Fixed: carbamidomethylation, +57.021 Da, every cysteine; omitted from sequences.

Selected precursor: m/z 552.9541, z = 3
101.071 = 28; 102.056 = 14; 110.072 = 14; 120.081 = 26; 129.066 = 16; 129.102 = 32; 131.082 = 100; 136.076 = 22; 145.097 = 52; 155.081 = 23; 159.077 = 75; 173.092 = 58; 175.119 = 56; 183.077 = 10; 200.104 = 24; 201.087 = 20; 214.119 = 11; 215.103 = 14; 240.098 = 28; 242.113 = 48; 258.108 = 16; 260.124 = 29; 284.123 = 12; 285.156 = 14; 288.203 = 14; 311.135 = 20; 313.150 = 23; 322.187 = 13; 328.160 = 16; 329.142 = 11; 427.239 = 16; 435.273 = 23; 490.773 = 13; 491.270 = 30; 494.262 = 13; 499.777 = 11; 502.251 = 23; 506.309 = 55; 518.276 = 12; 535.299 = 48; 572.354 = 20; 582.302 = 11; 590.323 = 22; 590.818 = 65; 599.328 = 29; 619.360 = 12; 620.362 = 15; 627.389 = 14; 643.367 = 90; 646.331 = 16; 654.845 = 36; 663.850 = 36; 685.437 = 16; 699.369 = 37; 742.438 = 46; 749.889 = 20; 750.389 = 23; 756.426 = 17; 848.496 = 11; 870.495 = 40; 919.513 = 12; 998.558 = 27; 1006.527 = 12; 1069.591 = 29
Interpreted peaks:
- 101.071: Q immonium
- 102.056: E immonium
- 110.072: H immonium
- 120.081: F immonium
- 131.082: a2
- 145.097: internal AT-CO
- 155.081: internal AT-H2O
- 159.077: b2
- 173.092: internal AT
- 175.119: y1
- 183.077: internal AE-H2O
- 200.104: internal QA
- 201.087: internal AE
- 240.098: internal EQ-H2O
- 242.113: b3-H2O
- 258.108: internal EQ
- 260.124: b3
- 288.203: y2
- 313.150: b4-H2O
- 322.187: y5(2+)
- 328.160: internal QAQ
- 427.239: y7-NH3(2+)
- 435.273: y3
- 491.270: y8-NH3(2+)
- 499.777: y8(2+)
- 506.309: y4
- 535.299: y9(2+)
- 590.818: y10-NH3(2+)
- 599.328: y10(2+)
- 643.367: y5
- 654.845: y11-H2O(2+)
- 663.850: y11(2+)
- 699.369: y12(2+)
- 742.438: y6
- 749.889: y13(2+)
- 750.389: y13(2+)+i
- 870.495: y7
- 998.558: y8
- 1069.591: y9
First choice: SATAEQAQQVHAFLR
ID confidence: 0.99
Chemical formula: C71H113N23O23
Theoretical neutral mass: 1655.8380 Da
Error: +1.5 ppm
Explained intensity: 77%
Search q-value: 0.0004
Observed mass: 1655.840 Da
Stretches of unproven order: S1-A2

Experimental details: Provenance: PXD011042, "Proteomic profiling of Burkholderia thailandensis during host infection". Species listed for the study: Homo sapiens and Burkholderia thailandensis. Conditions of this sample: extract: total lysate (input); fraction: gel band 10. The peptides result from digestion with trypsin. The experiment used Q Exactive as its mass spectrometer.